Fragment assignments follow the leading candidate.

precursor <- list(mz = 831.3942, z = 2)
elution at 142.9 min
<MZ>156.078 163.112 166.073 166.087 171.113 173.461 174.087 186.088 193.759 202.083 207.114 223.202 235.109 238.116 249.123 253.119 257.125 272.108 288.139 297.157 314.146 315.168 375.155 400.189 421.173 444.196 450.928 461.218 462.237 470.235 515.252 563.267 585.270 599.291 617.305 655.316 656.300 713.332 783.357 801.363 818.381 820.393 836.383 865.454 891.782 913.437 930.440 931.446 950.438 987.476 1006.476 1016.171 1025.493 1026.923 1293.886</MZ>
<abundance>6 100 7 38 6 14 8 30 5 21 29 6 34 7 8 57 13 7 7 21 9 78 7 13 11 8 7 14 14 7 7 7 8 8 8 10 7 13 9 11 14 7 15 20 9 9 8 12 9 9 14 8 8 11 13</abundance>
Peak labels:
- y1, 166.087
- y2, 253.119
- y3, 400.189
- y5, 585.270
- y6, 656.300
- y7, 713.332
- b2, 202.083
- b3, 315.168
- b4, 462.237
- b8, 836.383
- y2-H2O, 235.109
- b3-H2O, 297.157
- a2, 174.087
- internal LG, 171.113
- internal GQ, 186.088
- internal FT, 249.123
- internal AGQ, 257.125
- internal GAGQ, 314.146
- internal TGDT, 375.155
- internal FTGD, 421.173
Rank 1: NSLFTGDTLGAGQFSF (very strong)
Monoisotopic mass: 1660.7733 Da | Share of listed intensity explained: 49% | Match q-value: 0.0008 | Protein match: Sec1 family domain-containing protein 1 (SCFD1, Q8WVM8) | Measured neutral mass: 1660.774 Da | Cleavage: one end was not made by the enzyme

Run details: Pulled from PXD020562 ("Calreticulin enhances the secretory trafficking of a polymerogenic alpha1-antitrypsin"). Origin (species): Homo sapiens. Conditions of this sample: strain: Huh7.5; material: hepatoma cells; treatment: transfected with eYFP-ATZ; extract: GFP-Trap pull-down of eYFP-ATZ. Peptides were produced with trypsin as the protease. Precursors were fragmented using HCD.